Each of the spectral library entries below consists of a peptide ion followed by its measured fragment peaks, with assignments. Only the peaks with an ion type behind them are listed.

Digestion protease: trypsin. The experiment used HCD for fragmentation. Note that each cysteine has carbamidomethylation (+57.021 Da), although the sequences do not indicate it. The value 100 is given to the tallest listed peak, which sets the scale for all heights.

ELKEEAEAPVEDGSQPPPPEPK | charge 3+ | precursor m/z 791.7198
m/z=169.097; y=6; id=int AP | m/z=169.133; y=10; id=int PV-28
m/z=195.112; y=6; id=int PP | m/z=197.128; y=9; id=int PV
m/z=201.087; y=5; id=int EA | m/z=226.155; y=3; id=y2-18
m/z=244.165; y=23; id=y2 | m/z=324.154; y=10; id=int PPE
m/z=326.170; y=7; id=int PVE | m/z=332.686; y=7; id=y6(2+)
m/z=381.212; y=39; id=y7(2+) | m/z=421.208; y=7; id=int PPPE
m/z=436.235; y=4; id=y8-18(2+) | m/z=441.197; y=7; id=int PVED
m/z=470.259; y=7; id=y4 | m/z=499.243; y=5; id=b9(2+)
m/z=518.260; y=10; id=int PPPPE | m/z=567.312; y=28; id=y5
m/z=611.302; y=4; id=b5-18 | m/z=613.299; y=5; id=b11(2+)
m/z=664.365; y=26; id=y6 | m/z=682.339; y=4; id=b6-18
m/z=737.364; y=10; id=y14(2+) | m/z=742.842; y=5; id=b14(2+)
m/z=761.417; y=100; id=y7 | m/z=785.714; y=4; id=p-18(3+)
m/z=786.042; y=7; id=p-17(3+) | m/z=797.859; y=16; id=b15-18(2+)
m/z=806.866; y=34; id=b15(2+) | m/z=811.382; y=6; id=b7-18
m/z=829.388; y=8; id=b7 | m/z=855.399; y=4; id=b16(2+)
m/z=872.444; y=3; id=y8-17 | m/z=882.416; y=12; id=b8-18
m/z=900.426; y=18; id=b8 | m/z=1033.526; y=4; id=y10
m/z=1065.498; y=6; id=b20(2+) | m/z=1065.999; y=8; id=y20(2+)
m/z=1096.551; y=5; id=b10 | m/z=1131.540; y=4; id=y11-17
m/z=1148.558; y=5; id=y11 | m/z=1149.559; y=6; id=y11+i
m/z=1277.598; y=3; id=y12 | m/z=1612.733; y=9; id=b15
Confidence: near certain

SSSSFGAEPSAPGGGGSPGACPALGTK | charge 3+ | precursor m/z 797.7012
m/z=155.081; y=11; id=int PG | m/z=157.061; y=3; id=b2-18
m/z=157.097; y=4; id=int PS-28 | m/z=167.082; y=7; id=int PS-18
m/z=169.097; y=5; id=int AP | m/z=175.071; y=5; id=b2
m/z=185.092; y=5; id=int PS | m/z=212.103; y=5; id=int PGG
m/z=226.118; y=10; id=int APG | m/z=238.118; y=7; id=int PSA-18
m/z=244.093; y=6; id=b3-18 | m/z=248.160; y=4; id=y2
m/z=256.128; y=4; id=int PSA | m/z=269.124; y=4; id=int PGGG
m/z=305.182; y=14; id=y3 | m/z=326.146; y=5; id=int PGGGG
m/z=331.124; y=5; id=b4-18 | m/z=386.148; y=8; id=int PGAC
m/z=413.177; y=10; id=int PGGGGS | m/z=418.266; y=7; id=y4
m/z=478.192; y=4; id=b5-18 | m/z=486.251; y=100; id=y10(2+)
m/z=529.768; y=7; id=y11(2+) | m/z=586.354; y=26; id=y6
m/z=606.248; y=4; id=b7-18 | m/z=624.260; y=8; id=b7
m/z=683.331; y=10; id=y16-18(2+) | m/z=692.337; y=54; id=y16(2+)
m/z=727.856; y=8; id=y17(2+) | m/z=735.292; y=13; id=b8-18
m/z=746.388; y=13; id=y7 | m/z=753.304; y=23; id=b8
m/z=791.696; y=9; id=p-18(3+) | m/z=810.893; y=4; id=y19-18(2+)
m/z=817.422; y=6; id=y8 | m/z=819.896; y=42; id=y19(2+)
m/z=874.444; y=16; id=y9 | m/z=884.420; y=5; id=y20(2+)
m/z=884.917; y=9; id=y20(2+)+i | m/z=971.496; y=70; id=y10
m/z=990.419; y=6; id=b11-18 | m/z=1008.424; y=18; id=b11
m/z=1286.624; y=4; id=y15 | m/z=1383.669; y=7; id=y16
m/z=1402.589; y=4; id=b17-18 | m/z=1420.600; y=17; id=b17
Confidence: near certain

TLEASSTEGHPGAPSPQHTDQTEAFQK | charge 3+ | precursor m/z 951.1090
m/z=155.081; y=5; id=int PG | m/z=167.092; y=4; id=int GH-28
m/z=187.143; y=100; id=a2 | m/z=195.088; y=4; id=int GH
m/z=215.138; y=40; id=b2 | m/z=226.118; y=8; id=int PQ
m/z=243.133; y=5; id=int LE | m/z=257.161; y=7; id=y2-18
m/z=258.144; y=11; id=y2-17 | m/z=275.170; y=5; id=y2
m/z=344.180; y=16; id=b3 | m/z=415.217; y=5; id=b4
m/z=422.237; y=8; id=y3 | m/z=493.275; y=7; id=y4
m/z=602.784; y=3; id=y10(2+) | m/z=715.336; y=6; id=y12(2+)
m/z=807.378; y=8; id=y14(2+) | m/z=836.716; y=3; id=y24(3+)
m/z=851.424; y=3; id=y7 | m/z=879.729; y=4; id=y25(3+)
m/z=911.428; y=4; id=y17-17(2+) | m/z=917.424; y=3; id=y26(3+)
m/z=919.934; y=23; id=y17(2+) | m/z=945.098; y=6; id=p-18(3+)
m/z=945.436; y=13; id=p-17(3+) | m/z=966.451; y=6; id=y8
m/z=985.455; y=6; id=a10 | m/z=1013.450; y=9; id=b10
m/z=1016.975; y=8; id=y19(2+) | m/z=1067.494; y=8; id=y9
m/z=1081.494; y=4; id=y20(2+) | m/z=1132.015; y=6; id=y21(2+)
m/z=1175.536; y=11; id=y22(2+) | m/z=1204.555; y=6; id=y10
m/z=1210.545; y=4; id=y23-17(2+) | m/z=1215.539; y=4; id=b24(2+)
m/z=1219.050; y=12; id=y23(2+) | m/z=1238.563; y=7; id=b13
m/z=1254.570; y=11; id=y24(2+) | m/z=1310.581; y=7; id=y25-17(2+)
m/z=1319.081; y=10; id=y25(2+) | m/z=1429.672; y=4; id=y12
m/z=1613.753; y=5; id=y14 | m/z=1838.857; y=6; id=y17
Confidence: near certain